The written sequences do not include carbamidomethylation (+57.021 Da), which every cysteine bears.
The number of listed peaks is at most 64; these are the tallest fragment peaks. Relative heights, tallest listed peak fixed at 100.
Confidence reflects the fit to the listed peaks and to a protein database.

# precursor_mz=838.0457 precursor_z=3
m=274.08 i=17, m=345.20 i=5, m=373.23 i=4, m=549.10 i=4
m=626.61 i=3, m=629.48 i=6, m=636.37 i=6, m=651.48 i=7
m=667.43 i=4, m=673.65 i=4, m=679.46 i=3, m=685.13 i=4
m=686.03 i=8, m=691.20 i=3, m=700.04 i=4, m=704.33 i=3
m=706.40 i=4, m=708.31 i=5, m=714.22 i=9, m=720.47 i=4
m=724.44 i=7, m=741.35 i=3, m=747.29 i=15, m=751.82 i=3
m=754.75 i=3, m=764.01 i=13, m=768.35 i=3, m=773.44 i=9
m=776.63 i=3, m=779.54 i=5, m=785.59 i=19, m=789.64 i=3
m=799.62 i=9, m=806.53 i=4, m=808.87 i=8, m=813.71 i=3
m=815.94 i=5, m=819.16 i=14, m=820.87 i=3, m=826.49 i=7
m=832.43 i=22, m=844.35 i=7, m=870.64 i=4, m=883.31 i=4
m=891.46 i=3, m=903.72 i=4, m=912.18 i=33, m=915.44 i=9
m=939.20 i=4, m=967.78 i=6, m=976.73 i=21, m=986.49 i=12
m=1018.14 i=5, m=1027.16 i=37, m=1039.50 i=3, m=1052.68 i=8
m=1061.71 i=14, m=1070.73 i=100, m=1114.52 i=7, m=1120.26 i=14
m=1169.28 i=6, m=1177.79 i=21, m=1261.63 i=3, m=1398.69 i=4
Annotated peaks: 636.37: y_5; 773.44: y_6 +H; 844.35: y_7 +A; 915.44: y_8 +A; 986.49: y_9 +A; 1114.52: y_10 +Q; 768.35: y_13^2 +RQH; 819.16: y_14^2 +T; 912.18: y_16^2 +GE; 976.73: y_17^2 +E; 1027.16: y_18^2 +T; 1070.73: y_19^2 +S; 714.22: y_19^3; 1120.26: y_20^2 +V; 1177.79: y_21^2 +D; 785.59: y_21^3; 274.08: b_3 +SAD; 373.23: b_4 +V; 747.29: b_8; 1261.63: b_12; 1398.69: b_13 +H; 700.04: b_13^2; 764.01: b_14^2 +Q; 799.62: b_15^2 +A; 870.64: b_17^2 +AA; 1039.50: b_20^2 +HSN; 1061.71: y_19-18^2; 345.20: a_4; 832.43: precursor-18^3
Best hit: SADVSTEGETRQHQAAAHSNMER, probability 0.99
Formula: C98H158N36O40S | Calculated monoisotopic mass: 2511.1157 Da | Bond coverage: 17 of 22 | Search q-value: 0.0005 | Organism: Pogona vitticeps | Residues the ladder does not order: S1-A2, R11-Q12, S19-N20, M21-R23

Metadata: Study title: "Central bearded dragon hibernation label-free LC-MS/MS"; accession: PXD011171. Material from Pogona vitticeps was analysed. Proteins were proteolysed with trypsin. Instrument | Orbitrap Fusion Lumos. Fragment masses are of low resolution, good to about 0.5 m/z.